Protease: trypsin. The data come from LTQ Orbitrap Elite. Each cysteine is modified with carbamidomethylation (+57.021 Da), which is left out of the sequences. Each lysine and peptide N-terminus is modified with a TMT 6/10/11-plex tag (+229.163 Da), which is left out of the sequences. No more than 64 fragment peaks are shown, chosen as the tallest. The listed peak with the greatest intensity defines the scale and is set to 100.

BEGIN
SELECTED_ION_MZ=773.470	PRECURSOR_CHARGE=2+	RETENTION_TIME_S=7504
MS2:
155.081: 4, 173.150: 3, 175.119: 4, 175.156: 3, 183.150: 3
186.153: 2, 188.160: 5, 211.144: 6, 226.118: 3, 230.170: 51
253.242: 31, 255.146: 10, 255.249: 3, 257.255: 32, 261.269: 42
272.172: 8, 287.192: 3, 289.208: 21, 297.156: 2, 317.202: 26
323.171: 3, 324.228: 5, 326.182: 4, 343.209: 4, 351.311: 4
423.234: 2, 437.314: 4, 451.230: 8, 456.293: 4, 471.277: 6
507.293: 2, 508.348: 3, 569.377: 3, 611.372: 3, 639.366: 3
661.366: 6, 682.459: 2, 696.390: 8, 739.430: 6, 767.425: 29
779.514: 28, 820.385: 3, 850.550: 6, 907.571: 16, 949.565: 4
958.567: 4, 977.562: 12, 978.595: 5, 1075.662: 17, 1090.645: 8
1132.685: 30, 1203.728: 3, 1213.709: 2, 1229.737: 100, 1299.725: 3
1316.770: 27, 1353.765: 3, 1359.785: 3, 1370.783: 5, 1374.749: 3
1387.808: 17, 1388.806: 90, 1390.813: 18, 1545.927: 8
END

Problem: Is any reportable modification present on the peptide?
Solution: Nope.

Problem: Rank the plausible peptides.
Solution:
1. SPGPAGAPLILAPR, probability 0.99

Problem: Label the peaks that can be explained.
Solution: y13 1229.737, tag ion 230.170, y12 1132.685, b7 767.425, y7 779.514, b1 317.202, a1 289.208, y11 1075.662, y9 907.571, b9 977.562, y2-NH3 255.146, y2 272.172, int(PGPAGA) 451.230, parent 1545.927, b6 696.390, b10 1090.645, b3 471.277, y8 850.550, a7 739.430, int(PL) 211.144, int(PLI) 324.228, y4 456.293, int(PG) 155.081, a9 949.565, y3 343.209, y1 175.119, y3-NH3 326.182, int(PLIL) 437.314, b5 639.366, y5 569.377, int(PL-CO) 183.150, int(GPA) 226.118, int(PLILA) 508.348, a5 611.372, int(PGPA) 323.171, b11 1203.728, int(PAGAPL) 507.293, y6 682.459, int(PAGA) 297.156

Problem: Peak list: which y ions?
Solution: y1, y2, y3, y4, y5, y6, y7, y8, y9, y11, y12 and y13.

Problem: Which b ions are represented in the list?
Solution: b1, b3, b5, b6, b7, b9, b10 and b11.